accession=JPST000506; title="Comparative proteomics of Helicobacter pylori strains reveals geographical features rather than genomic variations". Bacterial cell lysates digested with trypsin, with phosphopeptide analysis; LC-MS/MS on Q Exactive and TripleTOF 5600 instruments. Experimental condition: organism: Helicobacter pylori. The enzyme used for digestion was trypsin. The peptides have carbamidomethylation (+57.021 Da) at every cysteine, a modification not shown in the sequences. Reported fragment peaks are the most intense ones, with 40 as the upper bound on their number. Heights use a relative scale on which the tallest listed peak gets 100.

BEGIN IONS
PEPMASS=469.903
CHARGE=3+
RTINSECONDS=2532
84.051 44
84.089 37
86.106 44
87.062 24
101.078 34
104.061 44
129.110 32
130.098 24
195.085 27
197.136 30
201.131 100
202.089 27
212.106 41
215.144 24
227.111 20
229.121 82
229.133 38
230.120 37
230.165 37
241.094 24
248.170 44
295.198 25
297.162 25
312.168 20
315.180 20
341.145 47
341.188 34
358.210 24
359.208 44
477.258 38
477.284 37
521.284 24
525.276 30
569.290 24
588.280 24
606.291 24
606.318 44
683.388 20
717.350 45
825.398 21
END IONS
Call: VELSNMQETQTK
Conf.: strong
Not ruled out: nothing close
Mods: none | Elemental formula: C57H98N16O23S | Theoretical neutral mass: 1406.6711 Da | Matched intensity: 19% | Cleavages seen: 3 of 11 | Protein match: Phosphoenolpyruvate synthase (ppsA, P56070) | Residues: 483-494 | Observed mass: 1406.687 Da | Residues the ladder does not order: V1-E2, L3-Q7, T9-K12
Peaks accounted for: 229.121: b(2) | 358.210: y(3)-H2O | 477.258: y(4) | 525.276: b(5)-H2O | 606.318: y(5) | 717.350: y(6)-NH3